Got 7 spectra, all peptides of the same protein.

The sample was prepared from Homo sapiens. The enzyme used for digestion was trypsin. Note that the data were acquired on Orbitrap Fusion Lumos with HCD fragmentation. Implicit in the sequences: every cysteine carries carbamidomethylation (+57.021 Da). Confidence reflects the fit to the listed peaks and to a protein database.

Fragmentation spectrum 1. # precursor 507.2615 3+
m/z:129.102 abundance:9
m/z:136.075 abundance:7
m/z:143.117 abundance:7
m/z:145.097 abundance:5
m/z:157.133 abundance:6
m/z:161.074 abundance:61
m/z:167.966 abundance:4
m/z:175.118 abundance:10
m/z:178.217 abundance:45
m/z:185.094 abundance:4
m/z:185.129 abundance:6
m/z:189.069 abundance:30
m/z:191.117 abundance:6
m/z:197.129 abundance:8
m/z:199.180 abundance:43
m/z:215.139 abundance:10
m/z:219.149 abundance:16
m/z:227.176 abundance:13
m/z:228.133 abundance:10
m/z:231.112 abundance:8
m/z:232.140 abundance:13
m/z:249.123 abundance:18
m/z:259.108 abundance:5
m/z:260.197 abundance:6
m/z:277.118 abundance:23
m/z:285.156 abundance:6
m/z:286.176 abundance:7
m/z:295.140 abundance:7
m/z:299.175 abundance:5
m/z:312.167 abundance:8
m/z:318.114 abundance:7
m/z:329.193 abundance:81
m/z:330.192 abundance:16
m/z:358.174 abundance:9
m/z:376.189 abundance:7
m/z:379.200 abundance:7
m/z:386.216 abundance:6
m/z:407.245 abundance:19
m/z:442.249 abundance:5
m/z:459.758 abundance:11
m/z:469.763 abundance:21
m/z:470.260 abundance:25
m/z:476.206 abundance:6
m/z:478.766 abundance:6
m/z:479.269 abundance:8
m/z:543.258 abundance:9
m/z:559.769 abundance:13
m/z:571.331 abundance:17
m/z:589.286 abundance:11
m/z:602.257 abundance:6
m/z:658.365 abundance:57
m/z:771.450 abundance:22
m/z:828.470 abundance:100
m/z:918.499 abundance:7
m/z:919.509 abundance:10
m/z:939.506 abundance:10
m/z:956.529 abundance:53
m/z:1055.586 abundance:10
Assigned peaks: 175.118 is y1, 232.140 is y2, 329.193 is y3, 571.331 is y4, 658.365 is y5, 771.450 is y6, 828.470 is y7, 956.529 is y8, 478.766 is y8 2+, 1055.586 is y9, 189.069 is b2, 318.114 is b3, 312.167 is y3-NH3, 939.506 is y8-NH3, 469.763 is y8-H2O 2+, 470.260 is y8-NH3 2+, 161.074 is a2, 228.133 is internal VQ, 249.123 is internal EF-CO, 259.108 is internal EF-H2O, 277.118 is internal EF, 285.156 is internal VQG, 358.174 is internal EFV-H2O, 376.189 is internal EFV
Sequences that fit:
#1 GMEFVQGLSK(gg)PGR (99%)

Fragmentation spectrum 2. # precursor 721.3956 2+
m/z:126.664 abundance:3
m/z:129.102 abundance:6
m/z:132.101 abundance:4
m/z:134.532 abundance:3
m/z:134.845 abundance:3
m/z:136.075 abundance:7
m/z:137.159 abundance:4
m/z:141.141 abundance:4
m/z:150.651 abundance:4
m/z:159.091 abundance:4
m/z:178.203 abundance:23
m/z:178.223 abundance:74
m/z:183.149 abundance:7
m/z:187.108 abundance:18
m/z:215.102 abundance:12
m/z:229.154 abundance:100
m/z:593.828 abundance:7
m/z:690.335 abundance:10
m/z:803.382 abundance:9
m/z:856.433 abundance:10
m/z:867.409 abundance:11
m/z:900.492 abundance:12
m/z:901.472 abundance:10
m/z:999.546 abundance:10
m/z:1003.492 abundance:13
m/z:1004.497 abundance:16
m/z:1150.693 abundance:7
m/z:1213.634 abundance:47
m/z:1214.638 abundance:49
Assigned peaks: 132.101 is y1, 229.154 is y2, 215.102 is b2, 856.433 is b6, 1003.492 is b7, 1213.634 is b9, 187.108 is a2, 690.335 is internal YK(gg)HF, 136.075 is Y immonium, 1004.497 is b7 isotope, 1214.638 is b9 isotope
Sequences that fit:
#1 DVVYK(gg)HFPIPL (99%)

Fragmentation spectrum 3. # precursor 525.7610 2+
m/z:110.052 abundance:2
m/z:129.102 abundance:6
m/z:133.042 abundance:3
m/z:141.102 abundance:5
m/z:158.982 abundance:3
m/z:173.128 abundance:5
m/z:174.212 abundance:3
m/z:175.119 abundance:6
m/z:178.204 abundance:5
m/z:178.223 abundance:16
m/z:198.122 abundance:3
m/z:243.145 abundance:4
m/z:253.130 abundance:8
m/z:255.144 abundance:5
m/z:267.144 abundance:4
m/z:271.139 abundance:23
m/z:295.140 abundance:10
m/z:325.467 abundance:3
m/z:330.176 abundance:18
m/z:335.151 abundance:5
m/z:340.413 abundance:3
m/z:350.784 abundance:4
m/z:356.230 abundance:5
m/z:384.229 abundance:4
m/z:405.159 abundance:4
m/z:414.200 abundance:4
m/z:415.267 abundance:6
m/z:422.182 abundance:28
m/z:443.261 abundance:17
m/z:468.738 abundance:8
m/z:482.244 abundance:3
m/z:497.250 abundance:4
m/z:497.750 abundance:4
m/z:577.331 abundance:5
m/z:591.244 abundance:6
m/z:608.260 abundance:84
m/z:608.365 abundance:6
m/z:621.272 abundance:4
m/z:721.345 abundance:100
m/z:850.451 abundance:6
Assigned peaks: 175.119 is y1, 335.151 is y2, 422.182 is y3, 608.260 is y4, 721.345 is y5, 482.244 is y6 2+, 330.176 is b2, 443.261 is b3, 405.159 is y3-NH3, 415.267 is a3, 356.230 is internal K(gg)I, 133.042 is C(cam) immonium
Sequences that fit:
#1 SK(gg)IWSCR (99%)

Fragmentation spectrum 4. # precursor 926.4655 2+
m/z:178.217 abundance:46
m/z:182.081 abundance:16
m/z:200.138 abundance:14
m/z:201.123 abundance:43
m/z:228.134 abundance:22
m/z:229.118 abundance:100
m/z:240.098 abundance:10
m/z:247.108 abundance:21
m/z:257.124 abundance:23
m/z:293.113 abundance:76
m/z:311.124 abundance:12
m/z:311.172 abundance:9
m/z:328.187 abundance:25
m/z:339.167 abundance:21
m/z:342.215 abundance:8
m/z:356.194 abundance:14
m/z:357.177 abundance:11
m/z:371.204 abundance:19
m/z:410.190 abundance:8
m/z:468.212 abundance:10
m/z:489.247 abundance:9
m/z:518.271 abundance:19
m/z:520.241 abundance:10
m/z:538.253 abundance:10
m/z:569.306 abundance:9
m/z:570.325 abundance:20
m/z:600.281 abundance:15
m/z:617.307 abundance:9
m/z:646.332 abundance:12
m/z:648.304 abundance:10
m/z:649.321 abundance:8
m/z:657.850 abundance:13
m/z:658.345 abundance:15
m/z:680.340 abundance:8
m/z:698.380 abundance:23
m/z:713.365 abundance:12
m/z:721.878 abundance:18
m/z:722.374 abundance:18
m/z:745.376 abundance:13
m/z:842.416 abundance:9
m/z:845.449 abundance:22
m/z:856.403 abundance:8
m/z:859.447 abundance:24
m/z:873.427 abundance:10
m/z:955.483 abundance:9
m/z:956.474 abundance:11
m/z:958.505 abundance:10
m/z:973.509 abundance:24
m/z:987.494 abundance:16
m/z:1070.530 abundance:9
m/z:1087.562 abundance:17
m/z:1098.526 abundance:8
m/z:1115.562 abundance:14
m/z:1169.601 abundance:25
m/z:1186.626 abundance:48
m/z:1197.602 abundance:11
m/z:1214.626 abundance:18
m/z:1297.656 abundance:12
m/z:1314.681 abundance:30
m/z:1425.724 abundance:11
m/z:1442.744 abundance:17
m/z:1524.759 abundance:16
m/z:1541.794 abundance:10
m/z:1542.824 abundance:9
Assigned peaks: 182.081 is y1, 311.124 is y2, 410.190 is y3, 538.253 is y4, 1524.759 is y11, 229.118 is b2, 328.187 is b3, 570.325 is b4, 698.380 is b5, 845.449 is b6, 973.509 is b7, 1087.562 is b8, 1186.626 is b9, 1314.681 is b10, 657.850 is b10 2+, 1442.744 is b11, 721.878 is b11 2+, 1541.794 is b12, 293.113 is y2-H2O, 520.241 is y4-H2O, 648.304 is y5-H2O, 955.483 is b7-H2O, 956.474 is b7-NH3, 1070.530 is b8-NH3, 1169.601 is b9-NH3, 1297.656 is b10-NH3, 649.321 is b10-NH3 2+, 1425.724 is b11-NH3, 713.365 is b11-NH3 2+, 201.123 is a2, 200.138 is internal VQ-CO, 228.134 is internal VQ, 257.124 is internal QQ, 339.167 is internal QVE-H2O, 342.215 is internal VK(gg), 356.194 is internal VQQ, 357.177 is internal QVE, 371.204 is internal K(gg)Q, 489.247 is internal FQNV, 518.271 is internal K(gg)QF, 646.332 is internal K(gg)QFQ, 722.374 is b11 2+ isotope
Sequences that fit:
#1 DLVK(gg)QFQNVQQVEY (99%)

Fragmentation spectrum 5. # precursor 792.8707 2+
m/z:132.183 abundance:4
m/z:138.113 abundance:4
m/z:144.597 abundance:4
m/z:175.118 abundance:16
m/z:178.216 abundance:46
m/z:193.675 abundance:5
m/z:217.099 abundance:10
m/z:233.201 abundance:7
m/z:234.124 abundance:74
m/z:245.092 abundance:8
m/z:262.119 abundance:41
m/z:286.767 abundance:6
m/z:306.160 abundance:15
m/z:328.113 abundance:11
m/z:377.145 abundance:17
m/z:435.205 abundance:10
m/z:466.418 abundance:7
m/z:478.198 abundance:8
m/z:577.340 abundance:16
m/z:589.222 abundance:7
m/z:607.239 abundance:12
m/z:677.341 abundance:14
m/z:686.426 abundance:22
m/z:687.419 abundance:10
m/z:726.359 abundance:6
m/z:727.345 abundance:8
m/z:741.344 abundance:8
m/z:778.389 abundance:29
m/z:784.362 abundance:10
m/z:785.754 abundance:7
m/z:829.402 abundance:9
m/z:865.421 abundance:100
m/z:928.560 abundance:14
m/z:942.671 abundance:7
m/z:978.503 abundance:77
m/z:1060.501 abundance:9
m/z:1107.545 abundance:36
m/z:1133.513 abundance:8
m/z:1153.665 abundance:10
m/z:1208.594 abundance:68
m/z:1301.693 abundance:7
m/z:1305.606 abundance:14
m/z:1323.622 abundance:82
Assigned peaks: 175.118 is y1, 306.160 is y2, 435.205 is y3, 677.341 is y4, 778.389 is y5, 865.421 is y6, 978.503 is y7, 1107.545 is y8, 1208.594 is y9, 1323.622 is y10, 262.119 is b2, 377.145 is b3, 478.198 is b4, 607.239 is b5, 1305.606 is y10-H2O, 727.345 is y11-NH3 2+, 245.092 is b2-NH3, 589.222 is b5-H2O, 1133.513 is b9-NH3, 234.124 is a2, 784.362 is parent-NH3 2+
Sequences that fit:
#1 NFDTELSTK(gg)EMR (99%)

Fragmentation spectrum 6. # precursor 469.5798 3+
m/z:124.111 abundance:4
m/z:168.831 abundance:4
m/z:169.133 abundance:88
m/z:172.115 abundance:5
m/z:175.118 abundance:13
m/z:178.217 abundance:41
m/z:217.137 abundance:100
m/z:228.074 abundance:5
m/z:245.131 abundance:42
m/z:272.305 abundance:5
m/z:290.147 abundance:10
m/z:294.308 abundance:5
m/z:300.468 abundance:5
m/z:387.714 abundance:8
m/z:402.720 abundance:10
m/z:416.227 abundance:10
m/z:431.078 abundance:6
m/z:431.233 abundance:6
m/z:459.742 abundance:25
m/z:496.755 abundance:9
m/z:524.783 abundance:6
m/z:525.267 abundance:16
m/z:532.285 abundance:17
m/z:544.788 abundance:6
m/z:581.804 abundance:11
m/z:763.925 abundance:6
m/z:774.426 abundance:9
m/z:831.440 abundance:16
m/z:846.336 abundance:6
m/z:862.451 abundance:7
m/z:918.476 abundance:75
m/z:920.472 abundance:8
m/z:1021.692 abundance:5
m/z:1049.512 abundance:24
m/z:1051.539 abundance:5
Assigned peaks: 175.118 is y1, 290.147 is y2, 532.285 is y3, 774.426 is y4, 387.714 is y4 2+, 831.440 is y5, 416.227 is y5 2+, 918.476 is y6, 459.742 is y6 2+, 1049.512 is y7, 525.267 is y7 2+, 581.804 is y8 2+, 245.131 is b2, 217.137 is a2
Sequences that fit:
#1 LMLMSGK(gg)K(gg)DR (85%)

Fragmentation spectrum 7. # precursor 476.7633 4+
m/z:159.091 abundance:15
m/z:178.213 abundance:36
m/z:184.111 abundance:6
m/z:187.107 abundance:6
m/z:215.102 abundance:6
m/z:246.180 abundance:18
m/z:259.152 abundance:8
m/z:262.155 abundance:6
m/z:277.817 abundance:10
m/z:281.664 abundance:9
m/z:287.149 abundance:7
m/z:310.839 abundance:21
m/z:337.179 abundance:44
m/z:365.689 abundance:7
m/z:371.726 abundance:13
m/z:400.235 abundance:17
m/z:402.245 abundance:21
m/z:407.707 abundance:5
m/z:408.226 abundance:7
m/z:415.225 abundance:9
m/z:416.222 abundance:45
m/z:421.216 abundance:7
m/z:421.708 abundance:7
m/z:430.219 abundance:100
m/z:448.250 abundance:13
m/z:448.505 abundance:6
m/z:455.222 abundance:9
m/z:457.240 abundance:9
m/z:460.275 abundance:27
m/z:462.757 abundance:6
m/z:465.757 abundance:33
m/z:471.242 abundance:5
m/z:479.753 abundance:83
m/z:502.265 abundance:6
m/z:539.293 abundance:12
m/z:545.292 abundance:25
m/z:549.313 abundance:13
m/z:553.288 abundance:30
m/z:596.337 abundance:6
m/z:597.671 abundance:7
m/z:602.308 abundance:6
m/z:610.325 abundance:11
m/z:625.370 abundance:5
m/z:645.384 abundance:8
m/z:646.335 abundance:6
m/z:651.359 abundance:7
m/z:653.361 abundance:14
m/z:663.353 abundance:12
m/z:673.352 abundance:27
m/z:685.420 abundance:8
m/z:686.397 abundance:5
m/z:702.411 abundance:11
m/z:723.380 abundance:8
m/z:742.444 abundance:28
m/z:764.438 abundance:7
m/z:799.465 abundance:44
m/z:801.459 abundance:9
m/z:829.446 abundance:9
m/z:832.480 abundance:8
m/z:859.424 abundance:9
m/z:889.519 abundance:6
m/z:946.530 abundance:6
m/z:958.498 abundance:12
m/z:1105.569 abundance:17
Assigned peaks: 246.180 is y2, 460.275 is y4, 702.411 is y5, 799.465 is y6, 400.235 is y6 2+, 946.530 is y7, 545.292 is b5, 673.352 is b6, 337.179 is b6 2+, 859.424 is b7, 430.219 is b7 2+, 287.149 is b7 3+, 958.498 is b8, 479.753 is b8 2+, 1105.569 is b9, 553.288 is b9 2+, 421.216 is b7-H2O 2+, 421.708 is b7-NH3 2+, 471.242 is b8-NH3 2+, 187.107 is internal DV-CO, 215.102 is internal DV, 455.222 is internal PK(gg)D, 457.240 is internal K(gg)DV, 653.361 is internal PK(gg)DVV, 159.091 is W immonium
Sequences that fit:
#1 PGRPHQWVFPK(gg)DVVK (99%)

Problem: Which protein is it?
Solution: E3 ubiquitin-protein ligase RNF213 (RNF213, Q63HN8).